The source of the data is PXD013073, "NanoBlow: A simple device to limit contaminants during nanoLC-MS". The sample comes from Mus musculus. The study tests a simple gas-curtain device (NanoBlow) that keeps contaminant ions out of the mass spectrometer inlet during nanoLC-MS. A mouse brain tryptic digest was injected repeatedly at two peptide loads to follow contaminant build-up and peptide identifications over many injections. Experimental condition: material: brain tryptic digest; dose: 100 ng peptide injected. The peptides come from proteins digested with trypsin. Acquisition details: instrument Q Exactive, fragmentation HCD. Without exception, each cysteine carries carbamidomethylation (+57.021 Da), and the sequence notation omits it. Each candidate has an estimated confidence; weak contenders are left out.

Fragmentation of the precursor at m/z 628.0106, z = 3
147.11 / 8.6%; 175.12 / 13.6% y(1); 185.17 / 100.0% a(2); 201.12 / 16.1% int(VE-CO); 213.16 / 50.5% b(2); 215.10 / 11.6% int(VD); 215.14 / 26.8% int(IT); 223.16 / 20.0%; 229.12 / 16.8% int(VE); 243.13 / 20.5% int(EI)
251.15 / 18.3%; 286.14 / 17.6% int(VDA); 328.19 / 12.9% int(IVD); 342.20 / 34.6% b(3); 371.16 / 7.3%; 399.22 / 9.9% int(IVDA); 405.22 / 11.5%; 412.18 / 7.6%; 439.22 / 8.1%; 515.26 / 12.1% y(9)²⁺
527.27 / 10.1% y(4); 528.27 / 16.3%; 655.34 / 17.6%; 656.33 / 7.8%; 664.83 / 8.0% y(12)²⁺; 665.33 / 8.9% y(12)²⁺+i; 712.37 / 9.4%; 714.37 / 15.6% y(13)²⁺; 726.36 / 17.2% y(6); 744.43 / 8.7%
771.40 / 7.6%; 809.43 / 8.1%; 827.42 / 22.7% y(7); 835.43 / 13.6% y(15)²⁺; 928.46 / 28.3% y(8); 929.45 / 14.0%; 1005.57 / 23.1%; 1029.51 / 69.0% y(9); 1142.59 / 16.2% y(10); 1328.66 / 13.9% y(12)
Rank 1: IVEIVDAITTTAQSHQR
ID confidence: high
Elemental formula: C80H136N24O28 | Theoretical neutral mass: 1880.9956 Da | Error: +7.6 ppm | Matched intensity: 74% | Bonds covered: 11 of 16 | Protein match: ATP-dependent 6-phosphofructokinase, muscle type (Pfkm, P47857) | Position in protein: 185-201 | Observed mass: 1881.010 Da | Residues whose order the peaks leave open: I1-V2, D6-A7, A12-Q13, S14-Q16